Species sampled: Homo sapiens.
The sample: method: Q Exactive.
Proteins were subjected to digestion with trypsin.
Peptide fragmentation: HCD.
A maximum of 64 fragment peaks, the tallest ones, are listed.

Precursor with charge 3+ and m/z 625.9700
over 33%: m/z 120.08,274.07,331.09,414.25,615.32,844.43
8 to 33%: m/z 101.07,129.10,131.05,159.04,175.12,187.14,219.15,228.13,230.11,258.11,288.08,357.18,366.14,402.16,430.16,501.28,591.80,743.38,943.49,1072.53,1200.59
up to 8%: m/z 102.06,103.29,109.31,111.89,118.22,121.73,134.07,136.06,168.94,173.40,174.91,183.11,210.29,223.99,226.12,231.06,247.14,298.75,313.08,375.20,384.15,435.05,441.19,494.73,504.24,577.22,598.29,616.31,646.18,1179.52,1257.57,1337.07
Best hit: [Carbamyl]-DDGVFVQEVTQNSPAAR
Confidence: 99%
Runners-up: none close
Precursor error: +6.6 ppm; Share of listed intensity explained: 81%; Protein: Neuroblast differentiation-associated protein AHNAK (AHNAK, Q09666); Residues: 29-45; Precursor neutral mass: 1874.888 Da; Order not shown by the fragments: P14-A16
Ions assigned: {"immonium Q": 101.07, "immonium E": 102.06, "immonium F": 120.08, "a1": 131.05, "b1": 159.04, "y1": 175.12, "internal VF-CO": 219.15, "internal VQ": 228.13, "internal TQ": 230.11, "internal VF": 247.14, "internal QE": 258.11, "b2": 274.07, "b3-H2O": 313.08, "b3": 331.09, "internal VQE": 357.18, "internal FVQ": 375.20, "a4": 402.16, "y4": 414.25, "b4": 430.16, "y5": 501.28, "internal FVQE": 504.24, "b5": 577.22, "y11-H2O^2": 591.80, "y6-NH3": 598.29, "y6": 615.32, "y7": 743.38, "y8": 844.43, "y9": 943.49, "y10": 1072.53, "y11": 1200.59}